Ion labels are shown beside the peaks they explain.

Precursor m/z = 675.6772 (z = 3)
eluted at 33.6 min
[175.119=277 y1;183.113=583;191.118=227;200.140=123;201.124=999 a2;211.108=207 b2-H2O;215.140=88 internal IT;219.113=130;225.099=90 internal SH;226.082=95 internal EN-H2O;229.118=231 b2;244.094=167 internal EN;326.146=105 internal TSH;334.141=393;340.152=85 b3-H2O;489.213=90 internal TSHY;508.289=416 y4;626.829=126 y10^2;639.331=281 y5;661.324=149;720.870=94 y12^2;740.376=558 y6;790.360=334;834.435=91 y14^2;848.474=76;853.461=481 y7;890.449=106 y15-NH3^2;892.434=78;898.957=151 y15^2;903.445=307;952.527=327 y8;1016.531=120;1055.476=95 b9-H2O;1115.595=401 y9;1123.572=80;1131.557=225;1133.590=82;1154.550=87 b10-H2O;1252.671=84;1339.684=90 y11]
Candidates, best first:
1. EVENITSHYVITMGLYR [0.99]
Chemical formula: C90H141N23O28S | Precursor mass error: +3.0 ppm | Intensity explained: 66% | Bonds covered: 12 of 16 | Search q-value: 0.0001
Probably co-isolated: FADLLEEEIDR, charge 2, m/z 675.33; its peaks: b2 219.113, b3 334.141, y6 790.360, y7 903.445, y8 1016.531, y9 1131.557

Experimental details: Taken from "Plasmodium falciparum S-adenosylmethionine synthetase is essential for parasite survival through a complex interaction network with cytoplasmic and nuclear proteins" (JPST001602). Experimental condition: organism: Plasmodium falciparum; strain: NF54; extract: streptavidin pull-down of biotinylated proteins; method: nanoLC-MS/MS Orbitrap Exploris 480 DDA positive mode. Enzymatic digestion was performed using trypsin. The peptide ions were fragmented by HCD.